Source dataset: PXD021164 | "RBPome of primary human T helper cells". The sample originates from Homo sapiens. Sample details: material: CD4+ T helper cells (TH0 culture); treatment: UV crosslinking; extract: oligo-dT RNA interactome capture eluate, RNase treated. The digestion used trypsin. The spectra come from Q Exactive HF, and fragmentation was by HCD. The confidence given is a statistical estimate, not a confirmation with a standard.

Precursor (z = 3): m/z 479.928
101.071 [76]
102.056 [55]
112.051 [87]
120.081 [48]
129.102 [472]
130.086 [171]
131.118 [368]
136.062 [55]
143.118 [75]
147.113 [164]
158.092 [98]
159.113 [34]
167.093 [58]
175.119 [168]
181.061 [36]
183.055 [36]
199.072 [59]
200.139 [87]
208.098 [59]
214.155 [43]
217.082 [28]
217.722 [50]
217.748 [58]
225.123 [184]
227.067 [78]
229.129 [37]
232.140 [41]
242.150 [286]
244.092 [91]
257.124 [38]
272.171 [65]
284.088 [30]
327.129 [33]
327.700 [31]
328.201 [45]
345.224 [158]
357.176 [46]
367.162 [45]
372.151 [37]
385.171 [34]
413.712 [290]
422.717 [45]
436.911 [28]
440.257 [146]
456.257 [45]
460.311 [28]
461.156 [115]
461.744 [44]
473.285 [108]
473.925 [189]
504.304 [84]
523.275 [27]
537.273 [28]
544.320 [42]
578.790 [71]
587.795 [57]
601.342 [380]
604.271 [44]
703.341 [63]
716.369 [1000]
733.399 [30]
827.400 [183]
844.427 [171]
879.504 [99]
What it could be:
  EDSVKPGAH(+57.02)LTVK 90%
PTMs: carbamidomethylation on H9 | Share of listed intensity explained: 24% | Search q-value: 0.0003 | Taxon: Homo sapiens | Order not shown by the fragments: D2-V4, P6-G7, L10-V12
Annotated peaks:
| m/z | ion |
|---|---|
| 147.113 | y1 |
| 460.311 | y4 |
| 327.700 | y5^2 |
| 879.504 | y8 |
| 440.257 | y8^2 |
| 504.304 | y9^2 |
| 436.911 | y12^3 |
| 357.176 | b7^2 |
| 129.102 | y1-H2O |
| 130.086 | y1-NH3 |
| 227.067 | b2-H2O |
| 537.273 | b10-H2O^2 |
| 587.795 | b11-H2O^2 |
| 102.056 | a1 |
| 217.082 | a2 |
| 473.925 | p-H2O^3 |